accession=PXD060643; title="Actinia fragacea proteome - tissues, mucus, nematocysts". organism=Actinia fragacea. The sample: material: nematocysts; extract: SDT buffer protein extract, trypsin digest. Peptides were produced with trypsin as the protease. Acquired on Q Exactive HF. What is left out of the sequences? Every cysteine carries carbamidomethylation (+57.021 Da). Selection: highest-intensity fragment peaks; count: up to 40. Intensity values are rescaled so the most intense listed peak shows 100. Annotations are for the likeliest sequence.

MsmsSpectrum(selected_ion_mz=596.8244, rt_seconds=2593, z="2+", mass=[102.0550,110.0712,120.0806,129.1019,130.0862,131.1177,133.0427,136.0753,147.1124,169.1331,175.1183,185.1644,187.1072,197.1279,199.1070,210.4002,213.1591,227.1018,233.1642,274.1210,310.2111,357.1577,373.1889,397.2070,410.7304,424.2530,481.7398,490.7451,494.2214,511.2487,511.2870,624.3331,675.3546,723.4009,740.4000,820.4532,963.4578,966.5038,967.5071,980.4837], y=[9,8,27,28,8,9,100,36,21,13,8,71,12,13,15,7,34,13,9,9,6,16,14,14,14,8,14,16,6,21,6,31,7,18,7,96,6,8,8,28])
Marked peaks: [(133.0427, "immonium C(cam)"), (820.4532, "y7"), (185.1644, "a2"), (136.0753, "immonium Y"), (213.1591, "b2"), (624.3331, "y5"), (980.4837, "y8"), (129.1019, "y1-H2O"), (511.2487, "y4"), (147.1124, "y1"), (723.4009, "y6"), (490.7451, "y8^2"), (357.1577, "internal CPV"), (481.7398, "y8-H2O^2"), (410.7304, "y7^2"), (373.1889, "b3"), (397.2070, "y3"), (197.1279, "internal PV"), (169.1331, "internal PV-CO"), (274.1210, "internal LC"), (424.2530, "internal PVLN"), (130.0862, "y1-NH3"), (310.2111, "internal PVL"), (511.2870, "internal PVLNS"), (963.4578, "y8-NH3"), (494.2214, "y4-NH3")]
Assignment: VLCPVLNSYK
Est. probability: 99%
PTMs: only the fixed ones | Elemental formula: C54H89N13O15S | Monoisotopic mass: 1191.6322 Da | Precursor neutral mass: 1191.634 Da